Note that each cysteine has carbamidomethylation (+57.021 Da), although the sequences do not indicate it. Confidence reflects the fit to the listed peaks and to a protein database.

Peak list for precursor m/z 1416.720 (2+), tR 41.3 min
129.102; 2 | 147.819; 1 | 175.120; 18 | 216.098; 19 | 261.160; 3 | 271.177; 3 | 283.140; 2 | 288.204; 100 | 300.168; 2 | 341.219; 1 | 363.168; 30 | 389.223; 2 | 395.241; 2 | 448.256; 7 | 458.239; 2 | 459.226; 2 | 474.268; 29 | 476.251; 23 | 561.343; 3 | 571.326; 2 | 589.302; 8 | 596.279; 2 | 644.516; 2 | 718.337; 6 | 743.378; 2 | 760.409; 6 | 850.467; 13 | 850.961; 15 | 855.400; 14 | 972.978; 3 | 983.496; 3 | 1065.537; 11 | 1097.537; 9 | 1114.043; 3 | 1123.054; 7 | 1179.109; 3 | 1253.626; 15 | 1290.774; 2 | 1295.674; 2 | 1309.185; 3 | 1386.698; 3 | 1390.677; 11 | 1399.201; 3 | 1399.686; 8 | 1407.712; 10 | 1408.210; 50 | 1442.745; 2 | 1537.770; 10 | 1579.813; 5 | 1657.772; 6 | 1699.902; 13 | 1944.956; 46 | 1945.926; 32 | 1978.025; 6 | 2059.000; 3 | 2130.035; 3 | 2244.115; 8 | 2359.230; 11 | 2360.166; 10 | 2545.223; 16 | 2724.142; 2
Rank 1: SQFLINGKPFYFHGVNKHEDADIR [high]
Modified residues: none
Calculated monoisotopic mass: 2831.4143 Da
Share of listed intensity explained: 78%
Bonds covered: 17 of 23
Observed mass: 2831.425 Da
Residues the ladder does not order: S1-Q2, I5-N6, P9-Y11, G14-V15, A21-D22
Explained peaks: 288.204: y2, 1408.210: prec-NH3^2, 1944.956: y16, 363.168: b3, 474.268: y4, 476.251: b4, 216.098: b2, 175.120: y1, 2545.223: b22, 1253.626: y11, 855.400: y7, 1390.677: y12, 1065.537: y18^2, 1407.712: prec-H2O^2, 1537.770: y13, 1097.537: y9, 589.302: y5, 2244.115: b19, 448.256: a4, 718.337: y6, 760.409: b7, 1978.025: b17, 1579.813: b13, 271.177: y2-NH3, 1309.185: y22^2, 261.160: int FL, 1114.043: b19-NH3^2, 1179.109: y20^2, 2130.035: y18, 972.978: y16^2, 983.496: y8, 458.239: b4-H2O, 1295.674: b11, 1442.745: b12, 300.168: int NGK, 459.226: b4-NH3, 743.378: b7-NH3, 571.326: b5-H2O, 389.223: int QFL, 341.219: int LIN

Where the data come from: Sample origin: Homo sapiens. The digest was prepared with trypsin. Fragmented using HCD.